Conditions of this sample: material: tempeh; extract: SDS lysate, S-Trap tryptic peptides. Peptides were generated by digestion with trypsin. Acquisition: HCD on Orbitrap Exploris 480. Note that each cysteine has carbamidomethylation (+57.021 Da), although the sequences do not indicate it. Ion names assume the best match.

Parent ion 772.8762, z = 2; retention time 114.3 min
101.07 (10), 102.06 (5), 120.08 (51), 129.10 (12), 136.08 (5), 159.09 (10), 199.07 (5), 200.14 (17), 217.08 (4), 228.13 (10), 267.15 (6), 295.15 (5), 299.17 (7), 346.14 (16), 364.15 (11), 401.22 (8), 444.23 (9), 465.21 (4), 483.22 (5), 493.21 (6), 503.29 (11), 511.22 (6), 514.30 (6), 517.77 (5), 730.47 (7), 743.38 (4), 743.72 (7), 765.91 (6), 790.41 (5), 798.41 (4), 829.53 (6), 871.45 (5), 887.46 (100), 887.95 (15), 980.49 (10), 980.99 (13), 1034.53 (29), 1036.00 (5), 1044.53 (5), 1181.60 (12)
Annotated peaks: 102.06 = a1 | 120.08 = immonium F | 199.07 = b2-H2O | 217.08 = b2 | 267.15 = int(FF-CO) | 295.15 = int(FF) | 346.14 = b3-H2O | 364.15 = b3 | 401.22 = y3 | 444.23 = y7^2 | 483.22 = a4 | 493.21 = b4-H2O | 511.22 = b4 | 514.30 = y4 | 517.77 = y8^2 | 790.41 = y6 | 887.46 = y7 | 1034.53 = y8 | 1181.60 = y9
Top candidate: ESFFFPFELPRE
Confidence in the match: almost certain
Alternative assignments: none in contention
Elemental formula: C76H101N15O20
Monoisotopic mass: 1543.7347 Da
Mass error: +2.0 ppm
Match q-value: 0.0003
Order taken from the database: E1-S2, F7-E8, P10-E12